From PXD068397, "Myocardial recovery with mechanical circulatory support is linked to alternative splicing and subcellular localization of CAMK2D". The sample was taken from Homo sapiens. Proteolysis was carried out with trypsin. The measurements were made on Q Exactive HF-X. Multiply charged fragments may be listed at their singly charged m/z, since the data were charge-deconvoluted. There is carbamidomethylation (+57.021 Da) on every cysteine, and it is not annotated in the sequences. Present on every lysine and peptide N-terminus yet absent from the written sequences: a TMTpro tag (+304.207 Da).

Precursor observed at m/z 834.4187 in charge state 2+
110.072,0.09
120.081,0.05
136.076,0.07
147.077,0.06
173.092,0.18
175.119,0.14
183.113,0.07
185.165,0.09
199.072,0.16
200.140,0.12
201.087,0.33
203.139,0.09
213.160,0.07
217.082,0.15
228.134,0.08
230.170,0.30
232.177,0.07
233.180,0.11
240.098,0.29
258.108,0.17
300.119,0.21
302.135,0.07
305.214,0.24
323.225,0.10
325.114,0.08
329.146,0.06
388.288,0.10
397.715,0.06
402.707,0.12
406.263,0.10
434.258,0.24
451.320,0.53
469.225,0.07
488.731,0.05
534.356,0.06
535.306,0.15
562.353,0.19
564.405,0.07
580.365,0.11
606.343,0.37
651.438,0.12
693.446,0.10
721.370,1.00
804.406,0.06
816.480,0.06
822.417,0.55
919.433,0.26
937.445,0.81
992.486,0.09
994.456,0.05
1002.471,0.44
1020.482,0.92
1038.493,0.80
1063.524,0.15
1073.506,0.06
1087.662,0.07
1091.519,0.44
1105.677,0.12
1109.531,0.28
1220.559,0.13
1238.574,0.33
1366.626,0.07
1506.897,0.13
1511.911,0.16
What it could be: {"ETADTDTAEQVIA": 0.99}
Elemental formula: C63[13C]7H115N15[15N]2O29
Calculated monoisotopic mass: 1666.8222 Da
Explained intensity: 67%
Backbone bonds with an ion: 11 of 12
Taxon: Homo sapiens
Termini: one end was not made by the enzyme
Residues the ladder does not order: I12-A13
Peak labels: TA internal (173.092), VI-CO internal (185.165), DT-H2O internal (199.072), QV-CO internal (200.140), AE internal (201.087), y2 (203.139), VI internal (213.160), DT internal (217.082), QV internal (228.134), EQ-H2O internal (240.098), EQ internal (258.108), TAE internal (302.135), whole tag (305.214), AEQ internal (329.146), a1 (406.263), b1 (434.258), b2 (535.306), b3 (606.343), b4 (721.370), b5-H2O (804.406), b5 (822.417), b6-H2O (919.433), b6 (937.445), b7-H2O (1020.482), b7 (1038.493), b8-H2O (1091.519), b8 (1109.531), b9-H2O (1220.559), b9 (1238.574), b10 (1366.626)